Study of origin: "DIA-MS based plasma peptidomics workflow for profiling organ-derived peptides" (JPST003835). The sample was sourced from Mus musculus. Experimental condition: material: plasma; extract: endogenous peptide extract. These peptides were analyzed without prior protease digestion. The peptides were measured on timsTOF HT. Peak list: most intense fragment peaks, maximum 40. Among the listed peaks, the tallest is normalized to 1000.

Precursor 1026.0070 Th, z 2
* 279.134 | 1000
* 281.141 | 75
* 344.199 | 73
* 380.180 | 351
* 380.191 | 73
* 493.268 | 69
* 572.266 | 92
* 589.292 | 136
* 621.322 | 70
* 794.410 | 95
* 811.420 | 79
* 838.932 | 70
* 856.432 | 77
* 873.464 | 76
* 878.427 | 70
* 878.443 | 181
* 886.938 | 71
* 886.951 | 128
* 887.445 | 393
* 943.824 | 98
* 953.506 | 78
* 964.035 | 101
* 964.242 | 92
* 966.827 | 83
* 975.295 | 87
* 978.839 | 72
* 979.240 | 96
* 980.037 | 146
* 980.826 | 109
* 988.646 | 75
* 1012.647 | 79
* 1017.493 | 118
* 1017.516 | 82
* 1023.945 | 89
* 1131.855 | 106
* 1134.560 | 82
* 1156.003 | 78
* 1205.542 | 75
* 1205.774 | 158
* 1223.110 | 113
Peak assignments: 279.13 y(2), 380.18 y(3), 493.27 y(4), 572.27 b(5), 621.32 y(5), 838.93 y(14)-H2O++, 878.43 b(15)-NH3++, 886.95 b(15)++, 1017.49 precursor-NH3++
Match: DQINTQTQEMKLQLTPY 90%
PTMs: none
Elemental formula: C88H143N23O31S
Calculated mass: 2050.0041 Da
Error: -2.3 ppm
Intensity explained: 38%
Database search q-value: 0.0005
Taxon: Mus musculus
Neutral mass: 2049.999 Da